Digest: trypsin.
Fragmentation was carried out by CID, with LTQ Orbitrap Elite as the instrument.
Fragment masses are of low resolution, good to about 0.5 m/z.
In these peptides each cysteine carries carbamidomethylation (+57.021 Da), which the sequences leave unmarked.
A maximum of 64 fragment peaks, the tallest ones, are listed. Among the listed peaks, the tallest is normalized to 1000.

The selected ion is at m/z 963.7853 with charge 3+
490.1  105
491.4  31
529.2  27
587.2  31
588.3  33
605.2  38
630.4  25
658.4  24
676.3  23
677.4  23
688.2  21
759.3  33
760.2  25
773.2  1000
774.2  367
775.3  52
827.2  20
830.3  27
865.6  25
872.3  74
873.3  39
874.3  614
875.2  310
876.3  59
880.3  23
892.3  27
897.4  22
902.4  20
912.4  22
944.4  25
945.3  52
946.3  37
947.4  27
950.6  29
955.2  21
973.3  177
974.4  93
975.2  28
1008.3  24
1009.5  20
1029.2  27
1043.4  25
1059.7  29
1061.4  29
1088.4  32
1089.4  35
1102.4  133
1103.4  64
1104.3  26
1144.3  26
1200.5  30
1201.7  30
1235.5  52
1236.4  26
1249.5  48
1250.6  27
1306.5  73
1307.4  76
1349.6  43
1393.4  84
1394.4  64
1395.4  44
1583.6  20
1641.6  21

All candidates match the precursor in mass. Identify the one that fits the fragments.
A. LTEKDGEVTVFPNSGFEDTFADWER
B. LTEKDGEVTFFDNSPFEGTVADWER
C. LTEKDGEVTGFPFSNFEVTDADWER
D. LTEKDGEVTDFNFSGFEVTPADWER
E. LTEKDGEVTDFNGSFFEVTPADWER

D (LTEKDGEVTDFNFSGFEVTPADWER).

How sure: confident
Matched peaks:
490.1 y3
605.2 y4
676.3 y5
773.2 y6 or b7
872.3 b8
873.3 b8+i
874.3 y7
875.2 y7+i
945.3 a9
973.3 y8 or b9
1008.3 b18²⁺
1088.4 b10
1102.4 y9
1103.4 y9+i
1235.5 b11
1236.4 b11+i
1249.5 y10
1250.6 y10+i
1306.5 y11
1393.4 y12
1394.4 y12+i
1583.6 b14